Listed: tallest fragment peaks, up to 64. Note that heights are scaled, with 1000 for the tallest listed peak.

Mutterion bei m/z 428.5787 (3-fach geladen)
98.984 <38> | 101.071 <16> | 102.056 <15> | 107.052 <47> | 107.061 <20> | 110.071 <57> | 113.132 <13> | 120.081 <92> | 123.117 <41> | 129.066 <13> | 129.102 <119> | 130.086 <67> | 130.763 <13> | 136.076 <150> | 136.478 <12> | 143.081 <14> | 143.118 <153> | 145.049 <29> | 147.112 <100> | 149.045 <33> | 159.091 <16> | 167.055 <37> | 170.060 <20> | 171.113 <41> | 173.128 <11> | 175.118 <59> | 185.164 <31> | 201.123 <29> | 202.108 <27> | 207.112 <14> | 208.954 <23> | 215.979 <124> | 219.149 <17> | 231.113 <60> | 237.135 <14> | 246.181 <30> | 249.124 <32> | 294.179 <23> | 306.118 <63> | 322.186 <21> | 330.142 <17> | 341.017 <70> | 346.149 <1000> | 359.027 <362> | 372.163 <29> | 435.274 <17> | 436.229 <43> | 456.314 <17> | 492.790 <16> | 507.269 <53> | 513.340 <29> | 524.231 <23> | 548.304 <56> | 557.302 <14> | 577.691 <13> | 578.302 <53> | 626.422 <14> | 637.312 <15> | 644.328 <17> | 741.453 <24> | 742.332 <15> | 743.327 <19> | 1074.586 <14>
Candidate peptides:
- AVEDKN[Deamidated]IGPLVK - 99%
Modified residues: deamidation on N6; Formula: C57H98N14O19; Calculated mass: 1282.7133 Da; Error: +0.8 ppm; Backbone bonds with an ion: 9 of 11; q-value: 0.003; Precursor neutral mass: 1282.714 Da; Residues the ladder does not order: A1-V2, P9-L10
Fragment annotation:
98.984 <38> [?] | 101.071 <16> [?] | 102.056 <15> [imm(E)] | 107.052 <47> [?] | 107.061 <20> [?] | 110.071 <57> [?] | 113.132 <13> [?] | 120.081 <92> [?] | 123.117 <41> [?] | 129.066 <13> [?] | 129.102 <119> [y1-H2O] | 130.086 <67> [y1-NH3] | 130.763 <13> [?] | 136.076 <150> [?] | 136.478 <12> [?] | 143.081 <14> [?] | 143.118 <153> [a2] | 145.049 <29> [?] | 147.112 <100> [y1] | 149.045 <33> [?] | 159.091 <16> [?] | 167.055 <37> [?] | 170.060 <20> [?] | 171.113 <41> [b2] | 173.128 <11> [?] | 175.118 <59> [?] | 185.164 <31> [?] | 201.123 <29> [?] | 202.108 <27> [?] | 207.112 <14> [?] | 208.954 <23> [?] | 215.979 <124> [?] | 219.149 <17> [?] | 231.113 <60> [?] | 237.135 <14> [?] | 246.181 <30> [y2] | 249.124 <32> [?] | 294.179 <23> [?] | 306.118 <63> [?] | 322.186 <21> [?] | 330.142 <17> [?] | 341.017 <70> [?] | 346.149 <1000> [?] | 359.027 <362> [?] | 372.163 <29> [?] | 435.274 <17> [y8^2] | 436.229 <43> [?] | 456.314 <17> [y4] | 492.790 <16> [y9^2] | 507.269 <53> [?] | 513.340 <29> [y5] | 524.231 <23> [?] | 548.304 <56> [y10-H2O^2] | 557.302 <14> [y10^2] | 577.691 <13> [?] | 578.302 <53> [?] | 626.422 <14> [y6] | 637.312 <15> [?] | 644.328 <17> [?] | 741.453 <24> [y7] | 742.332 <15> [?] | 743.327 <19> [?] | 1074.586 <14> [?]

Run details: The protease here was trypsin. The instrument was Q Exactive HF-X, and the fragmentation method was HCD.